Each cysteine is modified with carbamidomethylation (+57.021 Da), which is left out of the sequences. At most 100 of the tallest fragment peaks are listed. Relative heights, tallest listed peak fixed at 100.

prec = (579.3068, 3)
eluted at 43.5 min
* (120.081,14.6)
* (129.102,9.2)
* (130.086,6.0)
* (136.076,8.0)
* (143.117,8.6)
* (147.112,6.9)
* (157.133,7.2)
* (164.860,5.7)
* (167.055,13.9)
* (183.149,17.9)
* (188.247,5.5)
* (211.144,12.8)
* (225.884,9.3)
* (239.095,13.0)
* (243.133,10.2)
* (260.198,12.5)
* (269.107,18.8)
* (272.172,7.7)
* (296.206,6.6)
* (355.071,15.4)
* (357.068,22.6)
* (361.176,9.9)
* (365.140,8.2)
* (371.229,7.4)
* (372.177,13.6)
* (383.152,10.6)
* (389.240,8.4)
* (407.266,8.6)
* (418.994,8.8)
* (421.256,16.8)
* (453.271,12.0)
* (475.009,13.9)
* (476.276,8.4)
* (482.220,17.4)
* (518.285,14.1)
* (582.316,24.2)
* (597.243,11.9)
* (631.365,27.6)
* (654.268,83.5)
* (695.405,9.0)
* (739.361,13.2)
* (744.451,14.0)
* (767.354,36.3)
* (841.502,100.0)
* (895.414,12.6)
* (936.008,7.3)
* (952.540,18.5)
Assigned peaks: y1 +K = 147.112; y2 +L = 260.198; y3 +E = 389.240; y4 +E = 518.285; y5 +L = 631.365; y6 +L = 744.451; y7 +P = 841.502; y7^2 = 421.256; b2 +HM = 269.107; b3 +N = 383.152; b4 +V = 482.220; b5 +D = 597.243; b6 +G = 654.268; b7 +I = 767.354; b8 +Q = 895.414; y1-H2O = 129.102; y1-NH3 = 130.086; y3-H2O = 371.229; y8-NH3 = 952.540; y8-H2O^2 = 476.276; b3-H2O = 365.140; a7 = 739.361; int PL-CO = 183.149; int PL = 211.144; int LE = 243.133; int LEE = 372.177; int PLLE = 453.271; int PLLEE = 582.316
Match: HMNVDGIQPLLEELK
Chance of being right: 0.99
Calculated mass: 1734.8975 Da; Bonds covered: 13 of 14; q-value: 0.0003; Order not fixed by the main ion series: H1-M2

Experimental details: The digestion used trypsin. Acquisition: HCD on Q Exactive HF.